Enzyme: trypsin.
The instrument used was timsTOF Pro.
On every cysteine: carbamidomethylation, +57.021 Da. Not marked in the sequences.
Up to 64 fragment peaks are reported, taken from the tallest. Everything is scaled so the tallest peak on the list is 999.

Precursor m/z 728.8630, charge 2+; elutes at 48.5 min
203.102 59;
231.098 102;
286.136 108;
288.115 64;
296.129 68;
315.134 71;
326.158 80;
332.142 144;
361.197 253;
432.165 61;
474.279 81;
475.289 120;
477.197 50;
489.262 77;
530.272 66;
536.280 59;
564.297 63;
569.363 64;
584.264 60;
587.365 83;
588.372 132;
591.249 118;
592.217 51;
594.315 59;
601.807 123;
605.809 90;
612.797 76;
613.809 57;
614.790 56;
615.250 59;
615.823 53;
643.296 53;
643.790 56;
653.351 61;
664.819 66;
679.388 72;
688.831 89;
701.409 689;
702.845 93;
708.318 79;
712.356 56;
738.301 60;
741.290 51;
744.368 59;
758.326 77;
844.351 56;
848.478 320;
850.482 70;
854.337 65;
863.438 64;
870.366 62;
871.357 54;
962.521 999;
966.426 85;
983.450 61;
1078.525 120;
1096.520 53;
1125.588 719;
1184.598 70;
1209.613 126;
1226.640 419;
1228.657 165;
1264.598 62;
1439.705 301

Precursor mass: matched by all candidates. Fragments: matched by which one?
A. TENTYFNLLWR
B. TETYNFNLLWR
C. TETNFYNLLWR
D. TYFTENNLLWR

Answer: B

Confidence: 0.99
Peaks accounted for:
203.10,a2
231.10,b2
332.14,b3
361.20,y2
474.28,y3
477.20,b4-H2O
587.37,y4
591.25,b5-H2O
592.22,b5-NH3
613.81,y9++
701.41,y5
738.30,b6-H2O
848.48,y6
870.37,b7
962.52,y7
966.43,b8-NH3
983.45,b8
1078.53,b9-H2O
1096.52,b9
1125.59,y8
1209.61,y9-NH3
1226.64,y9
1264.60,b10-H2O